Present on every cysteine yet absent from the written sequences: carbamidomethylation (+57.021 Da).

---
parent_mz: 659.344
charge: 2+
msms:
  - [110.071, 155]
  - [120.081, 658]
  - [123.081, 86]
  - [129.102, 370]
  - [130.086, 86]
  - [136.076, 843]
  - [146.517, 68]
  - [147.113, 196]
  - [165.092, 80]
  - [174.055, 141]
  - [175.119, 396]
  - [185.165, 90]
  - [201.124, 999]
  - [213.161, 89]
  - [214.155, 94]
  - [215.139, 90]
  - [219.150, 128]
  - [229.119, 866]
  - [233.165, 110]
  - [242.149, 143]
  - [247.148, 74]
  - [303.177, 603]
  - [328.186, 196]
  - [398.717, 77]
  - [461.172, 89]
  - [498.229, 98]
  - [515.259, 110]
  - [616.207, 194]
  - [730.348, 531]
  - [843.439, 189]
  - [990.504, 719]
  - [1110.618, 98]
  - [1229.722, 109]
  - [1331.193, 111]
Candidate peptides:
- DLVFITNPDQR (confidence 99%)
PTMs: none
Chemical formula: C58H92N16O19
Calculated monoisotopic mass: 1316.6725 Da
Cleavages seen: 7 of 10
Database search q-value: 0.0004
Neutral mass: 1316.673 Da
Ion assignments: {"immonium F": 120.081, "y1": 175.119, "int. LV-28": 185.165, "a2": 201.124, "int. LV": 213.161, "int. IT": 215.139, "b2": 229.119, "y2": 303.177, "b3": 328.186, "y4-17": 498.229, "y4": 515.259, "y6": 730.348, "y7": 843.439, "y8": 990.504}

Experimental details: Organisms in this study: Spodoptera frugiperda and Trichoplusia ni. Experimental condition: strain: Sf21; material: cells; extract: tryptic peptides, high pH reversed-phase prefractionated; method: MaxQuant Andromeda peak list, HCD FTMS. The enzyme used for digestion was trypsin. Charge deconvolution was applied to those fragments whose charge was readable.